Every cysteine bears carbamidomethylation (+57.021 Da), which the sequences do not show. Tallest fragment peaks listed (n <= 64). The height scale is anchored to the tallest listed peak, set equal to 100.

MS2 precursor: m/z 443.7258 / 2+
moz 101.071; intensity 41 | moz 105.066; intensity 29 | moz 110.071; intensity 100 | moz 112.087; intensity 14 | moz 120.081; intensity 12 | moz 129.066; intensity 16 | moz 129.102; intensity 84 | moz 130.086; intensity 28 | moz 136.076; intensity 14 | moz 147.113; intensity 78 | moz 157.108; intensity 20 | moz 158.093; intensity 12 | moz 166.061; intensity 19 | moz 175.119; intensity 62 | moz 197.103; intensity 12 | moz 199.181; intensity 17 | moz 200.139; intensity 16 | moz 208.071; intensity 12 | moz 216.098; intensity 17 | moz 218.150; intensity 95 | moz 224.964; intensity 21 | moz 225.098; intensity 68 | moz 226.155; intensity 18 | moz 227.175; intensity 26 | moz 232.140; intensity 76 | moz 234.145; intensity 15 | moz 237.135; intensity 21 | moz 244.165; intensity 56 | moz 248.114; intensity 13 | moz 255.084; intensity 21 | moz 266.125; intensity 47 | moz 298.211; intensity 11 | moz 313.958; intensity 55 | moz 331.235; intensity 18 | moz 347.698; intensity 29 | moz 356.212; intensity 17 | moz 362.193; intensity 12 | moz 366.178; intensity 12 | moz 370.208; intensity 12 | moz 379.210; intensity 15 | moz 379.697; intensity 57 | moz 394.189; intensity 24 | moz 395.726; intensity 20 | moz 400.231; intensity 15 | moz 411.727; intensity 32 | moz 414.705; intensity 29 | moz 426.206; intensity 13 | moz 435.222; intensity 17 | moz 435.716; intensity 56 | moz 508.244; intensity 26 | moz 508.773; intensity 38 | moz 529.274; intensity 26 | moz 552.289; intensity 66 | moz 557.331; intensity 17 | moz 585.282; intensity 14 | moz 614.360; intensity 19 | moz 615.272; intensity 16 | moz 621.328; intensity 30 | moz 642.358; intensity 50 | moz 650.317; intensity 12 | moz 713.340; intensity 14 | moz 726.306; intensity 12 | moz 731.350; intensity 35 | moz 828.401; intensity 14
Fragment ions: 101.07 a2, 110.07 Imm-H, 129.07 b2, 129.10 y1-H2O, 130.09 y1-NH3, 147.11 y1, 248.11 b3-H2O, 266.13 b3, 347.70 y6-CH4SO++, 379.21 b4, 379.70 y6++, 411.73 parent-CH4SO++, 508.24 y4, 557.33 y5-CH4SO, 621.33 y5
Putative peptide: GAHIVM[Oxidation]DK (0.99)
PTMs: oxidation on M6
Elemental formula: C37H63N11O12S
Error: -0.9 ppm
Explained intensity: 32%
Bonds covered: 4 of 7
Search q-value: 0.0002
Order not shown by the fragments: G1-A2, V5-D7

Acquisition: Proteins were subjected to digestion with trypsin. Acquisition details: instrument Orbitrap Exploris 480, fragmentation HCD.